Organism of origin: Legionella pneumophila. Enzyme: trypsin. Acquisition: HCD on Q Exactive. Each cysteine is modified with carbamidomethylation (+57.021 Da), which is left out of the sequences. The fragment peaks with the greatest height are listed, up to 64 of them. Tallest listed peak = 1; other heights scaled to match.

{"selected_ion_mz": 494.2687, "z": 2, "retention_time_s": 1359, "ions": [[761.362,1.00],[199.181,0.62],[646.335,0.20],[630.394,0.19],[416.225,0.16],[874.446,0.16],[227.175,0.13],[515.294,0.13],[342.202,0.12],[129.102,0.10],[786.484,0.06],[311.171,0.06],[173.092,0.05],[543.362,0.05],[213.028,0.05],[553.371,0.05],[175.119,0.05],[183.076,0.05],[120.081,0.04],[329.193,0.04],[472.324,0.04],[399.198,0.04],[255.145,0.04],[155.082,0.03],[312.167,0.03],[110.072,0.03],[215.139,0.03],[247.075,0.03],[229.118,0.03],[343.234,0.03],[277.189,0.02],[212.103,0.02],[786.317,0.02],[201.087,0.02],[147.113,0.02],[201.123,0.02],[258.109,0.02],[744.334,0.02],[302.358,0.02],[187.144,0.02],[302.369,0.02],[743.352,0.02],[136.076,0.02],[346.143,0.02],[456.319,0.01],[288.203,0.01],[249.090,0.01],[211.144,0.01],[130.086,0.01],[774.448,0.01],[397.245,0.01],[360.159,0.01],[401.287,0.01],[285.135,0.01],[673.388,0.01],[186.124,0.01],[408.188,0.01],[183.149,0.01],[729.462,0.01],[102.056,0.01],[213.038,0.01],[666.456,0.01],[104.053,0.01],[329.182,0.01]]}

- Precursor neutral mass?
  986.523 Da, where the mass equals 2 times (m/z − 1.00728).

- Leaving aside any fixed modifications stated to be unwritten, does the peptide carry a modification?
  No, there is none to report.

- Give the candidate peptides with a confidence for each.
  IIDMVSGPR (prob. 99%)

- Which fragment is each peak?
  761.36 y7, 199.18 a2, 646.34 y6, 416.23 y4, 874.45 y8, 227.18 b2, 515.29 y5, 342.20 b3, 175.12 y1, 329.19 y3, 399.20 y4-NH3, 255.15 y2-NH3, 155.08 internal-GP, 312.17 y3-NH3, 247.08 internal-DM, 229.12 internal-ID, 201.12 internal-ID-CO, 744.33 y7-NH3, 743.35 y7-H2O, 346.14 internal-DMV, 360.16 internal-IDM, 104.05 imm(M)
Likely interfering peptide: EAGVSAALIR, charge 2, m/z 493.79; its peaks: 201.09 b2, 258.11 b3, 288.20 y2, 401.29 y3, 472.32 y4, 543.36 y5, 630.39 y6, 729.46 y7, 786.48 y8